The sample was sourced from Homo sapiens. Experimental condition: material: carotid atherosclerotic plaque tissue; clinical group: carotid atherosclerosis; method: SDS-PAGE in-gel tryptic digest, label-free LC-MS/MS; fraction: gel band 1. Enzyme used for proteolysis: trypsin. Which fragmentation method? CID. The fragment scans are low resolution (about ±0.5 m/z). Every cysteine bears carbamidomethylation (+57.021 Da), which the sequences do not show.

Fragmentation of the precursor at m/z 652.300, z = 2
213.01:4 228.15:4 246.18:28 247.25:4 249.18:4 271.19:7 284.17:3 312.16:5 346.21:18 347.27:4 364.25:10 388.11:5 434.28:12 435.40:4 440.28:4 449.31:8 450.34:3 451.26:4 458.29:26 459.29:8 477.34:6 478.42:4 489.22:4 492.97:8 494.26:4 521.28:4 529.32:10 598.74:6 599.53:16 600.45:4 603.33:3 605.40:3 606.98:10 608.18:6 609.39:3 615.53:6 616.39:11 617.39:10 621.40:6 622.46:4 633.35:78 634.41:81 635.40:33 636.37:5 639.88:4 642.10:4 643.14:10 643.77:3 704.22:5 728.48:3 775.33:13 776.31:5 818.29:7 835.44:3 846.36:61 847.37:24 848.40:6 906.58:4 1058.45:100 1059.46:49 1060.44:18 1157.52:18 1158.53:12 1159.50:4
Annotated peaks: y2 +VK 246.18; y4 +PD 458.29; y5 +A 529.32; b5 633.35; b6 +A 704.22; b7 +A 775.33; b8 +A 846.36; b10 +PD 1058.45; b11 +V 1157.52; y4-H2O 440.28; precursor-H2O^2 643.14; y4 iso1 459.29; b7 iso1 776.31; b8 iso1 847.37; b10 iso1 1059.46; b11 iso1 1158.53
First choice: [Formyl]-RACGCAAAPDVK (tentative)